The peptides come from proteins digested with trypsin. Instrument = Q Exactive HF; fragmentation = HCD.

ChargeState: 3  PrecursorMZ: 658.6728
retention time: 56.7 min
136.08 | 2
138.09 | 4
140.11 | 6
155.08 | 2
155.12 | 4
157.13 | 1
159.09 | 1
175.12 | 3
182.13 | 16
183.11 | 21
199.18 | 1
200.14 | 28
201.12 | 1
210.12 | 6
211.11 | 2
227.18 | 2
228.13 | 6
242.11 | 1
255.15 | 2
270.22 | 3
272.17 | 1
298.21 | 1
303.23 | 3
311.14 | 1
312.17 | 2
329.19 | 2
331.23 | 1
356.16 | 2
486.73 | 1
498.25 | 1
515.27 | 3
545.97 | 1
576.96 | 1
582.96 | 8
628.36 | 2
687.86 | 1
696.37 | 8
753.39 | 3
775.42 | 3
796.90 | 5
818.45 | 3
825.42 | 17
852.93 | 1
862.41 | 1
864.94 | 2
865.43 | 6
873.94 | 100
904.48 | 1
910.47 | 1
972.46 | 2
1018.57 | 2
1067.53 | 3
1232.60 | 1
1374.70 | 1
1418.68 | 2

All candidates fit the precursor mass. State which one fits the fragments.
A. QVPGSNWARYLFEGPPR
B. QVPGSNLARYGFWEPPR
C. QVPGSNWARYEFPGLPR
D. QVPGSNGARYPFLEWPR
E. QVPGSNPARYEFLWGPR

QVPGSNPARYEFLWGPR, option E.

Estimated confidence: 0.99
Peaks accounted for: y15^2+ (873.94); a2 (200.14); y14^2+ (825.42); y15^3+ (582.96); y11^2+ (696.37); y15-17^2+ (865.43); b2 (228.13); b2-18 (210.12); y13^2+ (796.90); y6 (775.42); y4 (515.27); y12^2+ (753.39); y1 (175.12); y8 (1067.53); y3-17 (312.17); internal PG (155.08); internal PGSN (356.16); y3 (329.19); b2-17 (211.11); y2-17 (255.15); y15-18^2+ (864.94); immonium Y (136.08); y5 (628.36); y11-17 (1374.70); internal PGS (242.11); y2 (272.17); y11-17^2+ (687.86); immonium W (159.09); y7 (904.48); y4-17 (498.25)